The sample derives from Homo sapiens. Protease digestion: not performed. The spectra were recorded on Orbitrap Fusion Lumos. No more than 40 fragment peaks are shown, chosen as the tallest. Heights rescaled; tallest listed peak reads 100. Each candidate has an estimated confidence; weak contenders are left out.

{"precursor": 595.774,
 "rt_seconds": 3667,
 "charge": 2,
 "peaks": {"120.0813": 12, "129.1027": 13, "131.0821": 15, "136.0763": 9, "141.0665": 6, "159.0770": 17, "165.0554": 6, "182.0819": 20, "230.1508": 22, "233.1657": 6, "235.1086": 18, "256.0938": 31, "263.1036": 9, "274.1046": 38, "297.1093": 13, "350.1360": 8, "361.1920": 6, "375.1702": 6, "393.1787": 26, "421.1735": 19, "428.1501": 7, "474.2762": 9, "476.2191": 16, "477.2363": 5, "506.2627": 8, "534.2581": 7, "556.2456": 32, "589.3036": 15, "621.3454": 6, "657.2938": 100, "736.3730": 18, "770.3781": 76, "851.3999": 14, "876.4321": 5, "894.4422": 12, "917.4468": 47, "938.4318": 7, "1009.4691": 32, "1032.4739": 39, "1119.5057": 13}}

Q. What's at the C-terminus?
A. It is tyrosine (Y).

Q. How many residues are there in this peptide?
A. It contains 10 residues.

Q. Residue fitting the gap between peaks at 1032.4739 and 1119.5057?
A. With a residue mass of 87.0320, serine (S) matches the gap of 87.0318.

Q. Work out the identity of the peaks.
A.
657.2938	y5
770.3781	y6
917.4468	y7
1032.4739	y8
274.1046	b3
1009.4691	b9
556.2456	y4
256.0938	b3-H2O
393.1787	a4
230.1508	internal-TK
182.0819	y1
421.1735	b4
235.1086	internal-DF-CO
159.0770	b2
476.2191	internal-TKMD
131.0821	a2
297.1093	y2
1119.5057	y9
894.4422	b8
120.0813	F immonium
263.1036	internal-DF
136.0763	Y immonium
474.2762	internal-ITKM
350.1360	internal-SDF
506.2627	a5
428.1501	y3
534.2581	b5
361.1920	internal-TKM
141.0665	b2-H2O
375.1702	internal-KMD
876.4321	b8-H2O
477.2363	internal-DFIT

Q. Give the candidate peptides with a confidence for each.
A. ASDFITKMDY [confident]

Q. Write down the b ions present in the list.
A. b2, b3, b4, b5, b8 and b9.

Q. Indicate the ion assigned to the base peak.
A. m/z 657.2938, ion y5, the last 5 residues (TKMDY), charge 1+.

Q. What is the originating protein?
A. Gelsolin (GSN, P06396), residues 362 to 371.